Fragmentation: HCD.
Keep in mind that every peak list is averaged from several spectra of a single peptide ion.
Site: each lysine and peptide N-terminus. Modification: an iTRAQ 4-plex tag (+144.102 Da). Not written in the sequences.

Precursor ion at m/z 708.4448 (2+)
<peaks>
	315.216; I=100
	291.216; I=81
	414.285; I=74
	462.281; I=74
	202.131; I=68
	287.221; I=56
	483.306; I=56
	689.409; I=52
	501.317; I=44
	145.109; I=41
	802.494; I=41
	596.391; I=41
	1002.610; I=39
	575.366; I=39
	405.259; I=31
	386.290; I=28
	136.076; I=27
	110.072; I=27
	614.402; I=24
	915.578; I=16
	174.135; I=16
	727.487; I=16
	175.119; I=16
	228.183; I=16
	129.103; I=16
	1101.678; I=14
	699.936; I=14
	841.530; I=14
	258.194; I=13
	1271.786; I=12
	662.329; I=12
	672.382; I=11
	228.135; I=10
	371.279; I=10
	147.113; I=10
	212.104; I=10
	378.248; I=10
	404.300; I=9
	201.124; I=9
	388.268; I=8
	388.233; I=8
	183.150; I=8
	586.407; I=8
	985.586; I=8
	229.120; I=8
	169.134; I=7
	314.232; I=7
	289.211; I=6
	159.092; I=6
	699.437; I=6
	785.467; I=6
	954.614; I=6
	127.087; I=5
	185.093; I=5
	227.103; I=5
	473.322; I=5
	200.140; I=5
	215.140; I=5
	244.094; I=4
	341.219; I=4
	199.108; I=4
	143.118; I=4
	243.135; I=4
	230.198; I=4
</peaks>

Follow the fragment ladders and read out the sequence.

The precursor ion at m/z 708.4448 carries charge 2+, so its neutral mass is 1414.875 Da.

y ladder as read from the C-terminus, with water plus a proton (19.018) as the base:
y1 291.216: +272.198 = K(+144.10)
y2 405.259: +114.043 = N
y3 462.281: +57.022 = G
y4 575.366: +113.085 = L/I
y5 689.409: +114.043 = N
y6 802.494: +113.085 = L/I
y7 915.578: +113.084 = L/I
y8 1002.610: +87.032 = S
y9 1101.678: +99.068 = V
Gap from the last y ion to MH+: 314.20 = a gap that fits A + V, or G + L/I, after taking off the terminal +144.10 (order open)

b series | from N-terminus | start H+ (1.007):
b1 202.131: +201.124 = G with the terminal +144.10
b2 315.216: +113.085 = L/I
b3 414.285: +99.069 = V
b4 501.317: +87.032 = S
b5 614.402: +113.085 = L/I
b6 727.487: +113.085 = L/I
b7 841.530: +114.043 = N
b8 954.614: +113.084 = L/I
Gap from the last b ion to MH+ - H2O: 443.26 = an unassigned stretch

The peptide that matches is GIVSLLNLGNK, with a calculated mass of 1414.875 Da. Note that the steps do not separate L from I.

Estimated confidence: very high
Marked peaks: 145.109 [intact tag]; 174.135 [a1]; 200.140 [LN-CO internal]; 201.124 [SL internal]; 202.131 [b1]; 228.135 [LN internal]; 287.221 [a2]; 291.216 [y1]; 315.216 [b2]; 341.219 [LLN internal]; 386.290 [a3]; 388.233 [y2-NH3]; 405.259 [y2]; 414.285 [b3]; 462.281 [y3]; 473.322 [a4]; 483.306 [b4-H2O]; 501.317 [b4]; 575.366 [y4]; 586.407 [a5]; 596.391 [b5-H2O]; 614.402 [b5]; 672.382 [y5-NH3]; 689.409 [y5]; 699.437 [parent-H2O^2+]; 699.936 [parent-NH3^2+]; 727.487 [b6]; 785.467 [y6-NH3]; 802.494 [y6]; 841.530 [b7]; 915.578 [y7]; 954.614 [b8]; 985.586 [y8-NH3]; 1002.610 [y8]; 1101.678 [y9]